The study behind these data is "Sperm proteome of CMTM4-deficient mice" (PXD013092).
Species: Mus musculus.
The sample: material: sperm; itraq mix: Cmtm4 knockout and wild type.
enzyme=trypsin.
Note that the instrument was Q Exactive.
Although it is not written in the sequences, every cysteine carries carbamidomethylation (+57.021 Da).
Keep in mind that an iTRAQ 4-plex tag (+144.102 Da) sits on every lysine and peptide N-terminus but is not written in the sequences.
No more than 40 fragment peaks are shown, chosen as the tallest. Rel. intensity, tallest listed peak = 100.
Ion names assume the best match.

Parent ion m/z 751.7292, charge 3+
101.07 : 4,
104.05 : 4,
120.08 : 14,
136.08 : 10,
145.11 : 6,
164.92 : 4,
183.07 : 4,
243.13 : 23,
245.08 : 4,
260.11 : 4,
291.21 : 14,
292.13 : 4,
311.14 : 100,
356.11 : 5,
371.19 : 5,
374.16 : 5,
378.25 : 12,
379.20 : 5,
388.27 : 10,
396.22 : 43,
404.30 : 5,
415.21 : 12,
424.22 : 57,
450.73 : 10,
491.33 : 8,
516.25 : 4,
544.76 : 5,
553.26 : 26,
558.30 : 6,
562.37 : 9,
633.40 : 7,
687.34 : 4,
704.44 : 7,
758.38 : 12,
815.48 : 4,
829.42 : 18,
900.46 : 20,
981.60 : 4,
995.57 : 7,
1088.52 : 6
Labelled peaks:
m/z 291.21: y1
m/z 378.25: y2
m/z 491.33: y3
m/z 562.37: y4
m/z 633.40: y5
m/z 704.44: y6
m/z 995.57: y8
m/z 558.30: b4
m/z 687.34: b5
m/z 758.38: b6
m/z 829.42: b7
m/z 900.46: b8
m/z 1088.52: b10
m/z 815.48: y7-NH3
m/z 260.11: int. AMG
m/z 101.07: immonium Q
m/z 104.05: immonium M
m/z 136.08: immonium Y
m/z 145.11: tag ion
Likeliest peptide: INADEAAAMGAVYQAAALSK
Posterior probability: 99%
Close rivals: none in contention
Error: -2.5 ppm
Matched intensity: 32%
Cleavages seen: 13 of 19
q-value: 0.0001
From protein: Hypoxia up-regulated protein 1 (Hyou1, Q9JKR6)
Position in protein: 409-428
Cleavage: one end was not made by the enzyme